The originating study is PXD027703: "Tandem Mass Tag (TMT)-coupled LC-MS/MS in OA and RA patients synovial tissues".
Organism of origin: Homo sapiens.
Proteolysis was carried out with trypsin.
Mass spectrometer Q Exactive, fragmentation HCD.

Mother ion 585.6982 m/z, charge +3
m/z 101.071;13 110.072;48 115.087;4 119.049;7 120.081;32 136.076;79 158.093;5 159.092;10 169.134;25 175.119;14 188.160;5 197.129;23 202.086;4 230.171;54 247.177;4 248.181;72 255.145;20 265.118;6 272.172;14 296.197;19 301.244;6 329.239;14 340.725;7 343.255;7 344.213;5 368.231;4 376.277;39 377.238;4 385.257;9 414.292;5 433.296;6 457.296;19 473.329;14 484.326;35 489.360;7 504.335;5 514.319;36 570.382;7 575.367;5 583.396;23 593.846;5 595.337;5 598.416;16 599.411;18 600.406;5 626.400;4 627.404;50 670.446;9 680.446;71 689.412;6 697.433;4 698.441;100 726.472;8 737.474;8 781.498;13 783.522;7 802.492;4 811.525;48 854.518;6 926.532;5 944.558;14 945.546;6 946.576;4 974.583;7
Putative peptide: [+229.1629]-VQGLALYTPVVLPR (firm, 99%)
PTMs: a TMT 6/10/11-plex tag on the N-terminus; Mass error: +4.0 ppm; Intensity explained: 66%; Protein match: Angiotensinogen (AGT, P01019); Precursor neutral mass: 1754.073 Da; Residues whose order the peaks leave open: none
Labelled peaks: 101.071 is immonium Q, 136.076 is immonium Y, 158.093 is y1-17, 169.134 is PV-28 internal, 175.119 is y1, 197.129 is PV internal, 230.171 is intact tag, 255.145 is y2-17, 265.118 is YT internal, 272.172 is y2, 296.197 is PVV internal, 301.244 is a1, 329.239 is b1, 340.725 is y6^2, 368.231 is y3-17, 385.257 is y3, 457.296 is b2, 484.326 is y4, 514.319 is b3, 583.396 is y5, 599.411 is a4, 627.404 is b4, 670.446 is a5, 680.446 is y6, 698.441 is b5, 781.498 is y7, 811.525 is b6, 944.558 is y8, 974.583 is b7